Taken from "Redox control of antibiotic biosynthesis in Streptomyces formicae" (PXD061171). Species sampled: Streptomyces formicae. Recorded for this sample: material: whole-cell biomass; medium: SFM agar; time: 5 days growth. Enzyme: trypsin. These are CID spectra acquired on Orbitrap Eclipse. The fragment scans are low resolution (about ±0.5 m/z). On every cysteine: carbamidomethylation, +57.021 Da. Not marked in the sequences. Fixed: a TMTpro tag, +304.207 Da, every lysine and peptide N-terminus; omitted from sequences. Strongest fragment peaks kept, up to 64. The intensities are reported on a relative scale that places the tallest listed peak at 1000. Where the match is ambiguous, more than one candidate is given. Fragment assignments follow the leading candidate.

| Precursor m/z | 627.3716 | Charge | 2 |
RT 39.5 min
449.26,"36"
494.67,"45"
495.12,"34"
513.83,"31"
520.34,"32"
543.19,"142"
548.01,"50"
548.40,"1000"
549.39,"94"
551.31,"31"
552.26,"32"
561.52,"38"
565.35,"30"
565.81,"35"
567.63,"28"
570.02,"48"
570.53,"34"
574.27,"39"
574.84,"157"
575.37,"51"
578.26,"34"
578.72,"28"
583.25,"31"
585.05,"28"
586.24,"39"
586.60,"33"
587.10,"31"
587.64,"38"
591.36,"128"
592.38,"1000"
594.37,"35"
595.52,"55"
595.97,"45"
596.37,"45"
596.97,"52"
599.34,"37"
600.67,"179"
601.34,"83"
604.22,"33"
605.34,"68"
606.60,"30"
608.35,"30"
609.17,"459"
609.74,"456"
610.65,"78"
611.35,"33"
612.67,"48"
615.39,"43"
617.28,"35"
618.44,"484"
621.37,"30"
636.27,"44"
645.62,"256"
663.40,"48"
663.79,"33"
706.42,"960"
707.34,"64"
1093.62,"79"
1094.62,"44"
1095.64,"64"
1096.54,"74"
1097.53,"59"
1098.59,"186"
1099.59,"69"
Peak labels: 548.40 -> y2, 663.40 -> y3, 449.26 -> b2, 520.34 -> b3, 591.36 -> b4, 706.42 -> b5, 618.44 -> parent-H2O++, 549.39 -> y2 isotope, 707.34 -> b5 isotope
Sequences that fit:
1) GSAADPK - 0.85
Modifications: only the fixed ones
Formula: C42[13C]14H94N10[15N]4O17
Cleavages seen: 4 of 6
Protein match: MucB/RseB N-terminal domain-containing protein (KY5_4729, A0A291QE18)
Organism: Streptomyces formicae
Order taken from the database: G1-S2, P6-K7